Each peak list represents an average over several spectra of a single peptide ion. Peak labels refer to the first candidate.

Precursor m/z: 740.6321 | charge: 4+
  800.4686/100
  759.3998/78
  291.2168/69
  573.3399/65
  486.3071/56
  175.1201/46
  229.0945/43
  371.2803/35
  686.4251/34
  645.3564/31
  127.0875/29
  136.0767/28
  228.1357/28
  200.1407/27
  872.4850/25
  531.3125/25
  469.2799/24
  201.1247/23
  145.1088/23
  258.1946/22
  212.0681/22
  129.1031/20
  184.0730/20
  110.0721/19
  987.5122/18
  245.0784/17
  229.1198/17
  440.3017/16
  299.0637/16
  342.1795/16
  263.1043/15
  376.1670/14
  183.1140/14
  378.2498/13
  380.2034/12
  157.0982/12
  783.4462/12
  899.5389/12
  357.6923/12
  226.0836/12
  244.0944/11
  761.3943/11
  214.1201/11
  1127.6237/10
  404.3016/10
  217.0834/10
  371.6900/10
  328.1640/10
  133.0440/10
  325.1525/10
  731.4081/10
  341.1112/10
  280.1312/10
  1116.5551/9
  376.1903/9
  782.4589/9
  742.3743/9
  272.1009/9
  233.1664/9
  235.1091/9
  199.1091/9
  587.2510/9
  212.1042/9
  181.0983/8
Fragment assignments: y1 = 175.12; y4 = 486.31; y5 = 573.34; y6 = 686.43; y7 = 800.47; y8 = 899.54; y10 = 1127.62; b1 = 258.19; b2 = 371.28; b3 = 531.31; b4 = 645.36; b5 = 759.40; b6 = 872.49; b7 = 987.51; b8 = 1116.56; y4-NH3 = 469.28; y7-H2O = 782.46; y7-NH3 = 783.45; b5-NH3 = 742.37; a5 = 731.41; internal PT-H2O = 181.10; internal LS-H2O = 183.11; internal PT = 199.11; internal NI-CO = 200.14; internal LS = 201.12; internal NV = 214.12; internal DE-CO = 217.08; internal EN-H2O = 226.08; internal NI = 228.14; internal NN = 229.09; internal ID = 229.12; internal FD-CO = 235.11; internal EN = 244.09; internal DE = 245.08; internal FD = 263.10; internal NNV = 328.16; internal NNI = 342.18; internal LFD = 376.19; immonium C(cam) = 133.04; whole tag = 145.11
Possible peptides:
* (itraq4)-LLC(cam)NNIDENNLFDINNVNLSPTLR (confidence 0.99)
PTMs: an iTRAQ 4-plex tag on the N-terminus and carbamidomethylation on C3

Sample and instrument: Biological source: Plasmodium falciparum. The technique used to fragment the peptides was HCD.